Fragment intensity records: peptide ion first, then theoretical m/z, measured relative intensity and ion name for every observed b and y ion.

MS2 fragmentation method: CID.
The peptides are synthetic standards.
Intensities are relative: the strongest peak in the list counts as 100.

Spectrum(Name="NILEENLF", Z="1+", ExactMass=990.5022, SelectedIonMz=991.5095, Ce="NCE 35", mz_values=[826.43,764.38,713.35,651.30,599.30,522.26,470.26,341.22], intensity_values=[100,8,12,4,10,2,4,2], assignment=["b7","y6","b6","y5","b5","y4","b4","b3"])

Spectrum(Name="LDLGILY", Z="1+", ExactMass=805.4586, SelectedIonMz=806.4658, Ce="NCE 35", mz_values=[693.38,625.39,578.35,512.31,465.27,408.25,399.22,342.20,295.17], intensity_values=[3,100,9,75,2,1,17,4,2], assignment=["y6","b6","y5","b5","y4","y3","b4","b3","y2"])

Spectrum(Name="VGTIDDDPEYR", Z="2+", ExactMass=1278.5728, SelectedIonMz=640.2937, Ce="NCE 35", mz_values=[1180.51,1123.49,1105.47,1022.44,942.41,909.36,794.33,716.31,679.30,601.28,590.76,564.28,562.25,511.72,486.26,467.22,371.23,338.18,258.14], intensity_values=[4,3,2,19,8,100,33,25,24,8,6,68,15,7,9,2,4,16,7], assignment=["y10","y9","b10","y8","b9","y7","y6","b7","y5","b6","y10^2","y4","y9^2","y8^2","b5","y3","b4","y2","b3"])

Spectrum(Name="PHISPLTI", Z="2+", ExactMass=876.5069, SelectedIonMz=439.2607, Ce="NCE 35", mz_values=[780.46,746.42,645.37,530.32,443.29,373.71,348.20,235.12,233.15,218.12,132.10], intensity_values=[2,93,74,19,2,100,12,14,51,5,14], assignment=["y7","b7","b6","y5","y4","b7^2","b3","b2","y2","b4^2","y1"])

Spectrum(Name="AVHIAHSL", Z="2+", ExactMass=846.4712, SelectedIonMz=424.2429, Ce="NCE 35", mz_values=[716.38,677.37,629.35,540.31,492.29,388.72,358.70,356.19,339.19,315.18,308.17,219.13,171.11,132.10], intensity_values=[2,11,10,17,3,4,26,3,100,8,21,10,3,2], assignment=["b7","y6","b6","y5","b5","y7^2","b7^2","y3","y6^2","b6^2","b3","y2","b2","y1"])

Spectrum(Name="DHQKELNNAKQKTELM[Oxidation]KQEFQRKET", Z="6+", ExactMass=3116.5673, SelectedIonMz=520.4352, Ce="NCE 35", mz_values=[1050.50,842.42,808.43,791.90,789.74,768.40,751.73,751.37,727.71,727.38,717.88,713.71,690.03,685.02,670.84,661.36,653.83,647.34,642.32,638.29,604.65,597.32,593.31,589.80,561.95,555.62,533.30,528.27,525.75,509.25,485.25,478.92,469.24,447.56,436.22,433.21,404.72,398.55,393.54,381.15,377.20,376.19,355.85,319.65,253.09,213.43], intensity_values=[1,3,2,3,2,2,3,4,4,2,3,3,7,6,4,3,10,7,6,6,100,40,28,6,18,12,10,1,4,6,27,10,7,2,2,2,15,3,2,6,2,3,1,3,18,1], assignment=["b9","y13^2","y6","y12^2","y19^3","b13^2","y18^3","b6","b18^3","y11^2","b12^2","y17^3","y16^3","b17^3","y10^2","y5","b11^2","y15^3","b16^3","b5","y14^3","y9^2","b15^3","b10^2","y13^3","b14^3","y4","y12^3","b9^2","b4","y11^3","b12^3","y7^2","y10^3","b11^3","b7^2","y6^2","y9^3","b10^3","b3","y3","b6^2","y8^3","b5^2","b2","b5^3"])

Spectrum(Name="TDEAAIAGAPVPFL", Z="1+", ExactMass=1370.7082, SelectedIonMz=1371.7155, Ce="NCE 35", mz_values=[1240.62,1155.64,1093.55,1026.60,996.50,955.56,897.43,884.52,800.38,771.44,729.34,700.40,672.32,643.38,601.28,572.34], intensity_values=[42,2,2,3,100,4,5,10,80,28,7,21,6,10,4,40], assignment=["b13","y12","b12","y11","b11","y10","b10","y9","b9","y8","b8","y7","b7","y6","b6","y5"])

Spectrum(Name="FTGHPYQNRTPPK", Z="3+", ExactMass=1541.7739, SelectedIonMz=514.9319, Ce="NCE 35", mz_values=[1101.52,1100.58,840.47,712.41,703.32,698.84,698.36,650.32,647.84,619.33,601.79,551.26,550.80,473.21,443.20,442.27,420.74,416.19,341.22,249.12,244.17,221.64], intensity_values=[1,3,1,3,16,36,41,6,100,14,13,51,62,6,17,4,3,4,7,6,1,10], assignment=["b9","y9","y7","y6","b6","b12^2","y12^2","b11^2","y11^2","y10^2","b10^2","b9^2","y9^2","b8^2","b4","y4","y7^2","b7^2","y3","b2","y2","y4^2"])

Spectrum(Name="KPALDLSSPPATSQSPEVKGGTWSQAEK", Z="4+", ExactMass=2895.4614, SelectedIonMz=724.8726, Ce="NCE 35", mz_values=[1077.59,1043.02,996.03,994.49,963.45,945.96,923.46,917.46,910.44,859.92,850.77,849.41,816.40,812.45,808.08,753.70,752.38,748.36,740.89,708.86,697.37,695.68,683.36,664.35,663.33,660.33,638.39,633.34,607.30,595.81,589.82,562.28,546.28,539.30,525.30,472.91,455.26,397.54], intensity_values=[2,6,16,32,1,7,2,3,15,13,3,2,11,41,4,5,18,1,3,10,10,100,2,2,4,1,2,4,3,4,4,1,1,3,2,1,3,2], assignment=["b11","y20^2","b20^2","y19^2","y9","y18^2","y27^3","b27^3","y17^2","y16^2","b25^3","y7","y15^2","b8","b24^3","y22^3","y14^2","y6","b15^2","y13^2","b14^2","y20^3","b21^3","b20^3","y19^3","y12^2","b6","b13^2","y17^3","y11^2","b12^2","y5","y10^2","b11^2","b5","y13^3","b9^2","y11^3"])

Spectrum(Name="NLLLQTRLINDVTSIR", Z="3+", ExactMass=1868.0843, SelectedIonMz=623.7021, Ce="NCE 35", mz_values=[1065.68,1030.59,952.59,917.51,847.99,839.51,821.49,804.42,791.45,764.94,747.94,708.40,697.41,690.38,683.41,647.88,644.37,593.85,590.36,582.36,575.35,533.34,515.80,476.28,459.26,454.30,420.26,402.71,375.24,341.22,228.13], intensity_values=[3,2,10,4,1,5,100,30,1,77,5,32,14,5,6,7,7,8,5,4,5,18,2,24,2,6,6,1,3,16,6], assignment=["b9","y9","b8","y8","b15^2","b7","y14^2","y7","b14^2","y13^2","b13^2","y12^2","b12^2","y6","b6","b11^2","y11^2","y10^2","b10^2","b5","y5","b9^2","y9^2","y4","y8^2","b4","b7^2","y7^2","y3","b3","b2"])

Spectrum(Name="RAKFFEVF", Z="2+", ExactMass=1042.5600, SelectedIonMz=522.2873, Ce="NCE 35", mz_values=[878.49,779.42,650.38,503.31,444.24,439.75,408.72,394.20,390.21,356.24,265.15,228.15,166.09], intensity_values=[7,15,6,6,2,100,2,1,8,7,6,2,4], assignment=["b7","b6","b5","b4","y7^2","b7^2","y6^2","y3","b6^2","b3","y2","b2","y1"])